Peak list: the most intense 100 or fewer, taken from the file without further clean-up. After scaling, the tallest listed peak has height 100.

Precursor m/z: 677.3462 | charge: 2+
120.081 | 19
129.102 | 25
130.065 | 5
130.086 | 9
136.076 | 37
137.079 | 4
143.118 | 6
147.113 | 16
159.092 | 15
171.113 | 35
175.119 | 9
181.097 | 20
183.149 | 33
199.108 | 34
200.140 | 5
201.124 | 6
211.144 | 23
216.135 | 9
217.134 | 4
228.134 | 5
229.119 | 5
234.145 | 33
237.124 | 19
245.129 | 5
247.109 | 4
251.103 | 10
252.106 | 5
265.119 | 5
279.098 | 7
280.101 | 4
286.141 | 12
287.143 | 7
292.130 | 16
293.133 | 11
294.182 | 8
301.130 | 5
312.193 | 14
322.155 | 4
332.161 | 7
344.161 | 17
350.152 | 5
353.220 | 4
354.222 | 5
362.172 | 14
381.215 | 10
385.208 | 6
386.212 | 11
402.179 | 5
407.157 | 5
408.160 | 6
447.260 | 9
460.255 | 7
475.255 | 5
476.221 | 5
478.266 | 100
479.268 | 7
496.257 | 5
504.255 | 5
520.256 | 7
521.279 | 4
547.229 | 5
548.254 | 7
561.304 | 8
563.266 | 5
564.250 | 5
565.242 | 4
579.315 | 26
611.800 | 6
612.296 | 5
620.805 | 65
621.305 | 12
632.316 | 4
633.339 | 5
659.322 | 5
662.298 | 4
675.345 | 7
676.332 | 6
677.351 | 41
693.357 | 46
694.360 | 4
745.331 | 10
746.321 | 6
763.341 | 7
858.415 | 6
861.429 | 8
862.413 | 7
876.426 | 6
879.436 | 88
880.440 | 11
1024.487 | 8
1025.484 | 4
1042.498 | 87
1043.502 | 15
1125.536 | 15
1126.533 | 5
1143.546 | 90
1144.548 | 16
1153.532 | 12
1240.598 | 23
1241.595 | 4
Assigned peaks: 120.081 (imm(F)), 129.102 (y1-H2O), 130.086 (y1-NH3), 136.076 (imm(Y)), 137.079 (imm(Y) isotope), 147.113 (y1), 159.092 (imm(W)), 171.113 (internal-PT-CO), 181.097 (internal-PT-H2O), 183.149 (a2), 199.108 (internal-PT), 211.144 (b2), 216.135 (y2-H2O), 217.134 (internal-PF-CO), 234.145 (y2), 237.124 (internal-TY-CO), 245.129 (internal-PF), 247.109 (internal-TY-H2O), 265.119 (internal-TY), 294.182 (b3-H2O), 301.130 (internal-WN), 312.193 (b3), 322.155 (internal-YW-CO), 332.161 (internal-PFS), 344.161 (internal-PTY-H2O), 350.152 (internal-YW), 362.172 (internal-PTY), 381.215 (y3), 402.179 (internal-WNT), 447.260 (a4), 460.255 (y4-H2O), 475.255 (b4), 478.266 (y4), 479.268 (y4 isotope), 548.254 (internal-PTYW), 561.304 (y5-H2O), 565.242 (internal-TYWN), 579.315 (y5), 611.800 (y10-H2O^2), 612.296 (y10-H2O^2 isotope), 620.805 (y10^2), 621.305 (y10^2 isotope), 662.298 (internal-PTYWN), 675.345 (y6-H2O), 677.351 (parent^2), 693.357 (y6), 694.360 (y6 isotope), 763.341 (internal-PTYWNT), 858.415 (b7-H2O), 861.429 (y7-H2O), 862.413 (y7-NH3), 876.426 (b7), 879.436 (y7), 880.440 (y7 isotope), 1024.487 (y8-H2O), 1025.484 (y8-H2O isotope), 1042.498 (y8), 1043.502 (y8 isotope), 1125.536 (y9-H2O), 1126.533 (y9-H2O isotope), 1143.546 (y9), 1144.548 (y9 isotope), 1240.598 (y10), 1241.595 (y10 isotope)
First choice: LPTYWNTPFSK (99%)
PTMs: none; Elemental formula: C66H92N14O17; Calculated mass: 1352.6765 Da; Precursor error: +1.0 ppm; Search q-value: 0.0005; Neutral mass: 1352.678 Da; Order not shown by the fragments: none

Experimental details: Proteolysis was carried out with trypsin. The experiment used Orbitrap Fusion Lumos as its mass spectrometer.